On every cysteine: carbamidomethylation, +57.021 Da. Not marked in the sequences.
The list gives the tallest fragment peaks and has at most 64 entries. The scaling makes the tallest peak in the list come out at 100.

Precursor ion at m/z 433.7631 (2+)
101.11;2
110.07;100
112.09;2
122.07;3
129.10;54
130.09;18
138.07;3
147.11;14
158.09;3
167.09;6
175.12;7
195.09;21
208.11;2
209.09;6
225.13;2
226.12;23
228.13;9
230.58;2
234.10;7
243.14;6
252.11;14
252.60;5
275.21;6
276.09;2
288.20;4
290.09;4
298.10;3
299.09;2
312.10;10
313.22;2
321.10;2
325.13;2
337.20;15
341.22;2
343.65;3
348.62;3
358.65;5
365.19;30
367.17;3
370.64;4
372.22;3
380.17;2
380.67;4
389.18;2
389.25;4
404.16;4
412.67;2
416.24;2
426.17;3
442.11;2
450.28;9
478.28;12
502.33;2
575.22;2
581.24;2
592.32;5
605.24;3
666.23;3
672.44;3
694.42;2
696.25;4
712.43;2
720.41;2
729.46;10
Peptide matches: {"HINNLKK": "45%", "HINLNKK": "35%", "HNINLKK": "15%"}
Neutral mass: 865.512 Da
Assigned peaks for the first candidate: 101.11 is Imm-K, 110.07 is Imm-H, 129.10 is y1-H2O, 130.09 is y1-NH3, 147.11 is y1, 228.13 is internal-IN, 275.21 is y2, 337.20 is a3, 365.19 is b3, 502.33 is y4, 592.32 is b5, 712.43 is y6-NH3, 720.41 is b6, 729.46 is y6

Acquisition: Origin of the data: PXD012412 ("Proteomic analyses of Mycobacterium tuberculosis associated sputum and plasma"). Organisms in this study: Mycobacterium tuberculosis and Homo sapiens. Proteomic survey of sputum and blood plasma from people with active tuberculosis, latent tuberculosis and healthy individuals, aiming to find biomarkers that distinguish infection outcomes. Experimental condition: extract: FASP tryptic digest. Proteins were subjected to digestion with trypsin. Measured on Q Exactive (HCD).